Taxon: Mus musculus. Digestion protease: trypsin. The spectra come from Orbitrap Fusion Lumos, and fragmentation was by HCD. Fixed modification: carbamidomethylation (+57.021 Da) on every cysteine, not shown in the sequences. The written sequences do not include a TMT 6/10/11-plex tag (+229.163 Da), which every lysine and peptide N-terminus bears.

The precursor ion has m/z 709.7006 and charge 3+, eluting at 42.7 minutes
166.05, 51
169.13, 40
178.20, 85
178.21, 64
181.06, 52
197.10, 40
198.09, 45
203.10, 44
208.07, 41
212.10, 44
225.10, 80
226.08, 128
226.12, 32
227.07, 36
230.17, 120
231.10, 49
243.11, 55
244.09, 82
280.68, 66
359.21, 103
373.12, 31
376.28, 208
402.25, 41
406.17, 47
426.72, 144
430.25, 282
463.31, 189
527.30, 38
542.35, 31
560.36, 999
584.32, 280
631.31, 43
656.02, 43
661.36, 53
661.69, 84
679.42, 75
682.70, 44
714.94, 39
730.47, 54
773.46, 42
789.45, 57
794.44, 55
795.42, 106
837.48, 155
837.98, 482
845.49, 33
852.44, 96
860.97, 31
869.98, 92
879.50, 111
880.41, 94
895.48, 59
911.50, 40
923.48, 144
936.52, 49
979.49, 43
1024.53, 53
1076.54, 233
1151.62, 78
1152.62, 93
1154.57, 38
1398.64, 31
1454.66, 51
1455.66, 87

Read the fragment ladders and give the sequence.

Neutral mass 2126.080 Da (precursor m/z 709.7006, 3+).

y fragments, read from the C-terminus, starting with one water and one proton (19.018):
y1 376.28: +357.26 = K(+229.16)
y2 463.31: +87.03 = S
y3 560.36: +97.05 = P
y5 730.47: +170.11 = possibly A + V, or G + L/I
y6 845.49: +115.02 = D
Delta mass, final y ion to intact peptide (MH+): 1281.60 = an unread stretch

From the N-terminus, the b series, with one proton (1.007) as its origin:
b1 359.21: +358.20 = E with the terminal +229.16
b2 430.25: +71.04 = A
b3 527.30: +97.05 = P
b4 584.32: +57.02 = G
b6 795.42: +211.10 = possibly N + P
b7 852.44: +57.02 = G
b8 923.48: +71.04 = A
b9 1024.53: +101.05 = T
b ion 1454.66: +430.13 = an unread stretch

Between the cleavages of b 1024.53 and y 845.49, by the precursor mass: 258.07 = tentatively E + E
Between the cleavages of b 1454.66 and y 730.47, by the precursor mass: 57.04 = G
Between the cleavages of b 1454.66 and y 560.36, by the precursor mass: 113.07 = L/I

These steps get as far as EAPG{211.10}GAT{258.07}DGLPSK, leaving the gaps open. Mass does not tell L from I, so L stands for either.

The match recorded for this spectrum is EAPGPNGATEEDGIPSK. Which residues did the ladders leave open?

Gap 211.10 -> PN (211.096)
Gap 258.07 -> EE (258.085)
Its calculated mass is 2126.090 Da, and the precursor gives 2126.080.

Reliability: near certain, 99%
Identified fragments: 203.10 internal-TE-CO; 212.10 internal-PN; 226.12 internal-APG; 230.17 cleaved tag; 231.10 internal-TE; 243.11 internal-NGA; 280.68 y3++; 359.21 b1+; 376.28 y1+; 402.25 a2+; 430.25 b2+; 463.31 y2+; 527.30 b3+; 542.35 y3-H2O+; 560.36 y3+; 584.32 b4+; 730.47 y5+; 795.42 b6+; 845.49 y6+; 852.44 b7+; 895.48 a8+; 923.48 b8+; 1024.53 b9+; 1454.66 b13+; 1455.66 b13+ isotope